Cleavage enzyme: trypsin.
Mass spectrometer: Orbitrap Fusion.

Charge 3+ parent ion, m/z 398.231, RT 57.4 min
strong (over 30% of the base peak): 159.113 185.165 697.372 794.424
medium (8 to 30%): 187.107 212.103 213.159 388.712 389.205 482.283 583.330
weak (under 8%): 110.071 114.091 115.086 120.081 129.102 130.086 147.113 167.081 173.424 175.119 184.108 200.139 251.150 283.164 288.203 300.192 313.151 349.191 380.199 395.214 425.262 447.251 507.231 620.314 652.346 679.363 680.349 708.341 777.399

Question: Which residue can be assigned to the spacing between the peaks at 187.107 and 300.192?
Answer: The gap amounts to 113.085; the matching residue is leucine or isoleucine (L/I) at residue mass 113.084.

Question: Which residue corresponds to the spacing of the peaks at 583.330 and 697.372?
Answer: Between the peaks lies a gap of 114.042, matching asparagine (N), for which the residue mass is 114.043.

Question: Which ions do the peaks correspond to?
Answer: y1 = 175.119, y2 = 288.203, y3 = 425.262, y4 = 482.283, y5 = 583.330, y6 = 697.372, y6²⁺ = 349.191, y7 = 794.424, y8²⁺ = 447.251, b2 = 187.107, b3 = 300.192, y5-H2O²⁺ = 283.164, y6-H2O = 679.363, y6-NH3 = 680.349, y7-NH3 = 777.399, y7-H2O²⁺ = 388.712, y7-NH3²⁺ = 389.205, a2 = 159.113, int(PN-CO) = 184.108, int(VI-CO) = 185.165, int(PN) = 212.103, int(VI) = 213.159, int(HL) = 251.150, int(PNT) = 313.151, int(PNTGH) = 507.231, int(PNTGHL) = 620.314, imm H = 110.071

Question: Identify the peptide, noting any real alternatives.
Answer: SVIVPNTGHLR
How sure: high

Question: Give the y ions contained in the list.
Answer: y1, y2, y3, y4, y5, y6, y7 and y8.